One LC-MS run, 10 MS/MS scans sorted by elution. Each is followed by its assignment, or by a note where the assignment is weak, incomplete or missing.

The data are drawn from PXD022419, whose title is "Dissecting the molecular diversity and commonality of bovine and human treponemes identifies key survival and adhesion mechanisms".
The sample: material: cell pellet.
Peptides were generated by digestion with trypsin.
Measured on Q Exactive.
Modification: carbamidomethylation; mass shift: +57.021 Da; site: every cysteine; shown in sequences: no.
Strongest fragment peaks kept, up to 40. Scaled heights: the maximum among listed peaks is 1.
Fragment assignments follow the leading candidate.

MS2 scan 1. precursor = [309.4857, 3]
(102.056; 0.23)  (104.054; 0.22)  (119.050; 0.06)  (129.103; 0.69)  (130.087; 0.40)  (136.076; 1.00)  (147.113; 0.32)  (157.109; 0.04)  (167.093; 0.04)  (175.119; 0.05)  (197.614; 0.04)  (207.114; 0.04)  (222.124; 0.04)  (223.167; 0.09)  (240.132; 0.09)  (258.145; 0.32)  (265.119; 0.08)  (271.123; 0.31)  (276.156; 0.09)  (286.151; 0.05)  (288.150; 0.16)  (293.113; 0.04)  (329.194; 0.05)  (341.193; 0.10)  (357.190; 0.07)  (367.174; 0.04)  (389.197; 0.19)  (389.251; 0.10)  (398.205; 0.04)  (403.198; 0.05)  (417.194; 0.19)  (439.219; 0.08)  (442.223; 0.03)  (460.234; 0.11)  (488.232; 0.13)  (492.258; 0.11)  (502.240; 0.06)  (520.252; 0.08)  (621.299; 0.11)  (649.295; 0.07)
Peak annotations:
ion	m/z
y1 +K	147.113
y2 +E	276.156
y3 +Y	439.219
y6++ +REA	398.205
b2 +MR	288.150
b3 +E	417.194
b4 +A	488.232
y1-H2O	129.103
y1-NH3	130.087
y2-H2O	258.145
b2-NH3	271.123
a3	389.197
a4	460.234
int YE-CO	265.119
int RE	286.151
int YE	293.113
int REA	357.190
int REAY	520.252
imm(E)	102.056
imm(M)	104.054
imm(Y)	136.076
What it could be:
1. MREAYEK [almost certain, 99%]
Calculated mass: 925.4328 Da
Error: +2.7 ppm
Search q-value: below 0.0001
Source protein: Gfo/Idh/MocA family oxidoreductase (FUT82_08630, A0A0B7GSE8)
Order not shown by the fragments: none

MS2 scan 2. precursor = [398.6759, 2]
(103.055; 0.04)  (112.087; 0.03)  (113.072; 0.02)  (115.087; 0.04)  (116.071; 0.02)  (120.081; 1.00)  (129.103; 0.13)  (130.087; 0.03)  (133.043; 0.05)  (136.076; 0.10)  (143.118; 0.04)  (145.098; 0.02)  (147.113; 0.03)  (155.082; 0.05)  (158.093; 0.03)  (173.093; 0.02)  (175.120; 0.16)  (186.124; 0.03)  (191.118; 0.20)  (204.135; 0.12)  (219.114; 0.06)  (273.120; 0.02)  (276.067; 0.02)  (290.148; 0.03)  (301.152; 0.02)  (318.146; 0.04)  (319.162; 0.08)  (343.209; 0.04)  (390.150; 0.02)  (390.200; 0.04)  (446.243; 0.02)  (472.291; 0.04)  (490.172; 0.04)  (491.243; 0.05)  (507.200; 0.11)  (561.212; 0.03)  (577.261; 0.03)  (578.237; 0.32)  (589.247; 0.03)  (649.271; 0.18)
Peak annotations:
ion	m/z
y1 +R	175.120
y5	578.237
y6 +A	649.271
b2 +FA	219.114
b3 +A	290.148
b5 +GC	507.200
y1-NH3	158.093
y2-NH3	273.120
y4-NH3	490.172
y5-NH3	561.212
a2	191.118
int CD	276.067
imm(R-NH3)	112.087
imm(F)	120.081
imm(C(cam))	133.043
What it could be:
1. FAAGCDR [almost certain, 99%]
Calculated mass: 795.3334 Da
Error: +4.9 ppm
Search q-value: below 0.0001
Source protein: HDIG domain protein (FUT82_07350, A0A0B7GP96)
Order not shown by the fragments: G4-C5

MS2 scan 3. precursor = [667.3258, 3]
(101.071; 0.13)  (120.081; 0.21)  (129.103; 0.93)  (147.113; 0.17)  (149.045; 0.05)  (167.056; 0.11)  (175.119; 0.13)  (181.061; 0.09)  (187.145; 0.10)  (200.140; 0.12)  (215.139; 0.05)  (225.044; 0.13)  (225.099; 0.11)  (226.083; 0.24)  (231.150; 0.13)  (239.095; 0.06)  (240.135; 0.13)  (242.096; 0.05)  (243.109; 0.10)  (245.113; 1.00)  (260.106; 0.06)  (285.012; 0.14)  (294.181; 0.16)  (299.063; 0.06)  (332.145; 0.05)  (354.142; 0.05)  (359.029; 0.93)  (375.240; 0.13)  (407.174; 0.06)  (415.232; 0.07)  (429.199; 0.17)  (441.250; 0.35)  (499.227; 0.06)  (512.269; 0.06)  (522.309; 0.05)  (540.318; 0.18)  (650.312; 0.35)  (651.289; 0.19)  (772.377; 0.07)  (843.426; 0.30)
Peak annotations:
ion	m/z
y2 +PE	245.113
y3 +S	332.145
y4 +P	429.199
y8	772.377
y9 +A	843.426
b2 +QN	243.109
b2-H2O	225.099
b2-NH3	226.083
b3-NH3	354.142
a1	101.071
What it could be:
1. QNQTIEADEKAGSAKPSPE [highly likely, 90%]
Calculated mass: 1998.9494 Da
Error: +3.1 ppm
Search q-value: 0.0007
Order not shown by the fragments: Q1-N2, Q3-K10, G12-K15, P18-E19

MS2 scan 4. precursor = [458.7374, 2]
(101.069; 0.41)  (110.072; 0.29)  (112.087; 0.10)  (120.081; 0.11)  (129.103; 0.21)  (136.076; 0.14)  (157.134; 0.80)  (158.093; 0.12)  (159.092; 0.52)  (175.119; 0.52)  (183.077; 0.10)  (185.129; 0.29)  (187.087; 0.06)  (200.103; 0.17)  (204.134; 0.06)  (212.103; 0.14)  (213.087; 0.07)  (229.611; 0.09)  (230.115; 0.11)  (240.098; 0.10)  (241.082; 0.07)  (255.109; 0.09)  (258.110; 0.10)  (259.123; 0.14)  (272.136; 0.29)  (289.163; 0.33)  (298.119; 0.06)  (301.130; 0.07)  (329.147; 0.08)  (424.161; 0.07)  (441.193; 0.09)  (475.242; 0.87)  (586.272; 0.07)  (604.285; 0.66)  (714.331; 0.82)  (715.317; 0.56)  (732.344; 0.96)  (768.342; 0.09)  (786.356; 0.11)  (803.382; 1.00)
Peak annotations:
ion	m/z
y1 +R	175.119
y2 +N	289.163
y3 +W	475.242
y4 +E	604.285
y5 +Q	732.344
y6 +A	803.382
b2 +LA	185.129
y1-NH3	158.093
y2-NH3	272.136
y4-H2O	586.272
y5-H2O	714.331
y5-NH3	715.317
y6-NH3	786.356
a2	157.134
int AQ	200.103
int QE-CO	230.115
int QE-H2O	240.098
int QE	258.110
int WN	301.130
int AQE	329.147
imm(R-NH3)	112.087
imm(W)	159.092
What it could be:
1. LAQEWNR [almost certain, 99%]
Calculated mass: 915.4563 Da
Error: +4.3 ppm
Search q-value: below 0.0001
Order not shown by the fragments: none

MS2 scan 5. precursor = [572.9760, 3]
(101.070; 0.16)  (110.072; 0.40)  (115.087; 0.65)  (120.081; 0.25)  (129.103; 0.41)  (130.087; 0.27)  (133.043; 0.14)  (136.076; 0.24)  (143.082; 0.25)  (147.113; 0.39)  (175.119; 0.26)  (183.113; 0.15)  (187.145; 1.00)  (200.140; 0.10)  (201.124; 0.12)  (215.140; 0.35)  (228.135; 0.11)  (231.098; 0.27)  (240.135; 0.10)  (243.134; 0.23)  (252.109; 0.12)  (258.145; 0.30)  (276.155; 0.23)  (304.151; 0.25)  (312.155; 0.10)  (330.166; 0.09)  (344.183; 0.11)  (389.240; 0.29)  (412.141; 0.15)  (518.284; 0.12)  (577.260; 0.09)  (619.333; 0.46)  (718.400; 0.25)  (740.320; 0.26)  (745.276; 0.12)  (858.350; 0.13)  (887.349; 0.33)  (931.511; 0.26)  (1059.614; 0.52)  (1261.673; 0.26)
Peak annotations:
ion	m/z
y1 +R	175.119
y10	1059.614
y12 +SD	1261.673
b2 +IN	228.135
a2	200.140
What it could be:
1. INIDSDGRLAMTAAIR [about even, 60%]
2. LNIAADIHHTNIGEAK [less likely, 10%]
Looks chimeric with: AACNHFGEIVTELEK [z=3] - b2 143.082, y1 147.113, y2 276.155, y3 389.240, y4 518.284, y5 619.333, y6 718.400, b8 887.349

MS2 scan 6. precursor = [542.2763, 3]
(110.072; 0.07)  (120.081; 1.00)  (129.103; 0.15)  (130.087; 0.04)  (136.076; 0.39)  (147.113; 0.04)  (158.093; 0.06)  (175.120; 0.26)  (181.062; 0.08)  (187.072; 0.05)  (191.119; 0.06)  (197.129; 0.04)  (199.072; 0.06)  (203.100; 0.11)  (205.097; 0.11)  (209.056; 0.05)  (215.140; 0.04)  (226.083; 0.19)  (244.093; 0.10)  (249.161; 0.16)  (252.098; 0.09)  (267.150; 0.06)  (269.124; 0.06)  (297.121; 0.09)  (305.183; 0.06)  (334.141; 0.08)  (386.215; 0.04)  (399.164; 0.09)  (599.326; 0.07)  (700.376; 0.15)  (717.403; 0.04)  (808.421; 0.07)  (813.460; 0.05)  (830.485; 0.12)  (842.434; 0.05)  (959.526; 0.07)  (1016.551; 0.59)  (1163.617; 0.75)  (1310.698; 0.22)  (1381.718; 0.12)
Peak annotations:
ion	m/z
y1 +R	175.120
y6	717.403
y7 +I	830.485
y8 +E	959.526
y9 +G	1016.551
y10 +F	1163.617
y11 +F	1310.698
y12 +A	1381.718
b2 +EN	244.093
y1-NH3	158.093
y5-NH3	599.326
y6-NH3	700.376
y7-NH3	813.460
b2-H2O	226.083
b3-H2O	297.121
int GE	187.072
int IT-H2O	197.129
int FG	205.097
int IT	215.140
int FGE	334.141
imm(F)	120.081
What it could be:
1. ENAFFGEITAVRDR [almost certain, 99%]
Calculated mass: 1623.8005 Da
Error: +4.0 ppm
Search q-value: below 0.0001
Source protein: V-type ATP synthase beta chain (atpB, A0A0B7GQB5)
Order not shown by the fragments: E1-N2, T9-D13

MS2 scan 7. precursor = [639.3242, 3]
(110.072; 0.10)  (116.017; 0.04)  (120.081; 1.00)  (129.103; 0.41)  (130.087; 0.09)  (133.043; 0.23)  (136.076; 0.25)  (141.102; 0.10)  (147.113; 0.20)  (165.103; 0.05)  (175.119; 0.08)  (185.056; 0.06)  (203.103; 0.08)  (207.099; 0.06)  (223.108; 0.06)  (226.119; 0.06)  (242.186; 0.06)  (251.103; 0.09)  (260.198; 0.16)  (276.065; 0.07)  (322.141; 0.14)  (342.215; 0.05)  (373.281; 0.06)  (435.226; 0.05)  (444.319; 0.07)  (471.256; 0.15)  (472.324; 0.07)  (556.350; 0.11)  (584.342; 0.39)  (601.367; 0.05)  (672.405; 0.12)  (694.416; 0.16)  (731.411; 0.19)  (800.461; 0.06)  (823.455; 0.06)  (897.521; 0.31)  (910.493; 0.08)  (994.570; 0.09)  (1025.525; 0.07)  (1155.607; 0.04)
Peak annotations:
ion	m/z
y1 +K	147.113
y2 +L	260.198
y3 +I	373.281
y4 +A	444.319
y6 +SY	694.416
y7 +E	823.455
y8 +S	910.493
y9 +D	1025.525
b4	342.215
b5 +E	471.256
b6 +L	584.342
b7 +F	731.411
y1-H2O	129.103
y1-NH3	130.087
b3-NH3	226.119
a6	556.350
int SY-CO	223.108
int SY	251.103
int CD	276.065
int SYA	322.141
int SYAI	435.226
imm(F)	120.081
imm(C(cam))	133.043
imm(Y)	136.076
What it could be:
1. KGGVELFCDSESYAILK [almost certain, 99%]
Calculated mass: 1914.9397 Da
Error: +5.8 ppm
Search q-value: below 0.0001
Source protein: Gamma-glutamyl phosphate reductase (proA, A0A0B7GY54)
Order not shown by the fragments: K1-V4, S12-Y13
Looks chimeric with: LKDAYGAHVTVITMGPPQAEAILR [z=4] - y1 175.119, b2 242.186, y4 472.324, y5 601.367, y6 672.405, y7 800.461, y8 897.521, y9 994.570

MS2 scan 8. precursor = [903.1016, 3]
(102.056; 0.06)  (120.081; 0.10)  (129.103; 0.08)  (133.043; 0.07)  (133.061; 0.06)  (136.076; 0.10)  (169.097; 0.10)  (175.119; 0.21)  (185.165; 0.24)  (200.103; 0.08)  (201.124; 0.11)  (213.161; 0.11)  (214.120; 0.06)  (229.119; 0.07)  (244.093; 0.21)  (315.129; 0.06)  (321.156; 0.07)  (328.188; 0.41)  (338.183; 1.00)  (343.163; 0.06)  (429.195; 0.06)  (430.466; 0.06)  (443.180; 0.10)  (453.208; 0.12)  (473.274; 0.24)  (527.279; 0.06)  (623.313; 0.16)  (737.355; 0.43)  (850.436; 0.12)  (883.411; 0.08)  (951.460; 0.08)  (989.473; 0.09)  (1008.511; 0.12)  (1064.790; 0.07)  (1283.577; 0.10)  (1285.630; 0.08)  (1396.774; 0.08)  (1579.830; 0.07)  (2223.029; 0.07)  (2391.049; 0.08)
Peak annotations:
ion	m/z
y1 +R	175.119
y2 +Y	338.183
y3 +D	453.208
y5 +GI	623.313
y6 +N	737.355
y7 +I	850.436
y9 +GT	1008.511
y11 +DC	1283.577
b2 +LV	213.161
b3 +D	328.188
y2-NH3	321.156
a2	185.165
int AQ	200.103
int DI-CO	201.124
int VN	214.120
int DI	229.119
int QD	244.093
int AQD	315.129
int QDV	343.163
imm(E)	102.056
imm(C(cam))	133.043
imm(Y)	136.076
What it could be:
1. LVDIAQDVVVNEEDCGTINGIDYR [highly likely, 90%]
Calculated mass: 2706.2807 Da
Error: +0.8 ppm
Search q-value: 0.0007
Source protein: DNA-directed RNA polymerase subunit beta' (rpoC, A0AAE6M8H3)
Order not shown by the fragments: L1-V2, I4-E13, D14-C15, G16-T17, G20-I21

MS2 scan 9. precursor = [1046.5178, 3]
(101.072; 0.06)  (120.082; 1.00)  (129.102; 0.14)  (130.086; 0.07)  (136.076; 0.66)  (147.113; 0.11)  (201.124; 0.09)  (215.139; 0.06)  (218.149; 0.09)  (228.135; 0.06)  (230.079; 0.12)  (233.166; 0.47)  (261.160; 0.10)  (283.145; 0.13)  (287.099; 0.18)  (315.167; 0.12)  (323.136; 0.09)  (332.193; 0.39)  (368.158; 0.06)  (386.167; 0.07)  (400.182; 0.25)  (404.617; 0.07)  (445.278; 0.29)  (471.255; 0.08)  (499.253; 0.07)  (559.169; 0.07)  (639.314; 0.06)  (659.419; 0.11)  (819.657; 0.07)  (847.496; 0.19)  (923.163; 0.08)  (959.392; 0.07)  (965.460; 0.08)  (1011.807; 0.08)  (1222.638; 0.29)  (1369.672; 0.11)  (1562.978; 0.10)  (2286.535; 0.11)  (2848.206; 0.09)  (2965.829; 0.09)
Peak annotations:
ion	m/z
y1 +K	147.113
y2 +A	218.149
y3 +N	332.193
y4 +L	445.278
y6 +TL	659.419
y8 +ST	847.496
y12	1222.638
b2 +FI	261.160
y1-H2O	129.102
y1-NH3	130.086
y2-NH3	201.124
y3-NH3	315.167
a2	233.166
int TL	215.139
int LN	228.135
int ND	230.079
int GND	287.099
int FYG	368.158
int GDNV	386.167
int IGND	400.182
imm(F)	120.082
imm(Y)	136.076
What it could be:
1. FIGNDSCSLILGDNVFYGNGFSTTLLNAK [highly likely, 90%]
Calculated mass: 3136.5176 Da
Error: +4.5 ppm
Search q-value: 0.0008
Source protein: Glucose-1-phosphate thymidylyltransferase (rmlA, A0A0B7GPD2)
Order not shown by the fragments: F1-I2, G3-Y17, G18-F21, S22-T23, T24-L25

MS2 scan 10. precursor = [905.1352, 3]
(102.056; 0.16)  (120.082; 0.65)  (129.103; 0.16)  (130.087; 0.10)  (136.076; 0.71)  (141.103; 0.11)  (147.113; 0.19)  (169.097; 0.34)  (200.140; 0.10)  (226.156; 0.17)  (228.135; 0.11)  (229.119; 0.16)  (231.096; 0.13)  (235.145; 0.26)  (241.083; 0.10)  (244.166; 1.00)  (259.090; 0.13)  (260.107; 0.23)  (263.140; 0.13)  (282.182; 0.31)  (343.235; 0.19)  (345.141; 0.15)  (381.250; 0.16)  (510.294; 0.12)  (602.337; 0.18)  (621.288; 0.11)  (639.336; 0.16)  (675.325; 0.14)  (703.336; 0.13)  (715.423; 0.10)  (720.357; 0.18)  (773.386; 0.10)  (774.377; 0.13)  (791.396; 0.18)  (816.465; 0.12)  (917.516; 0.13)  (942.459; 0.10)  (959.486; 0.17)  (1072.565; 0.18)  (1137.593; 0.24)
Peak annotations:
ion	m/z
y1 +K	147.113
y2 +P	244.166
y3 +V	343.235
y5 +MQ	602.337
y6 +I	715.423
y7 +T	816.465
y8 +T	917.516
y10 +GY	1137.593
b2 +VY	263.140
b6	720.357
b7 +A	791.396
b9 +PA	959.486
b10 +L	1072.565
y1-H2O	129.103
y1-NH3	130.087
y2-H2O	226.156
b6-NH3	703.336
b7-H2O	773.386
b7-NH3	774.377
b9-NH3	942.459
a2	235.145
int AP-CO	141.103
int AP	169.097
int NI-CO	200.140
int NI	228.135
int VE	229.119
int TE	231.096
int MQ	260.107
int IAP	282.182
int TEN	345.141
int PALV	381.250
int PALVE	510.294
int PALVEE	639.336
imm(E)	102.056
imm(F)	120.082
imm(Y)	136.076
What it could be:
1. VYTENIAPALVEEFGYTTIMQVPK [almost certain, 99%]
Calculated mass: 2712.3721 Da
Error: +4.3 ppm
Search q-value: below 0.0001
Source protein: Large ribosomal subunit protein uL5 (rplE, A0A0B7GX58)
Order not shown by the fragments: V1-Y2, T3-I6, P8-A9, V11-F14, G15-Y16, M20-Q21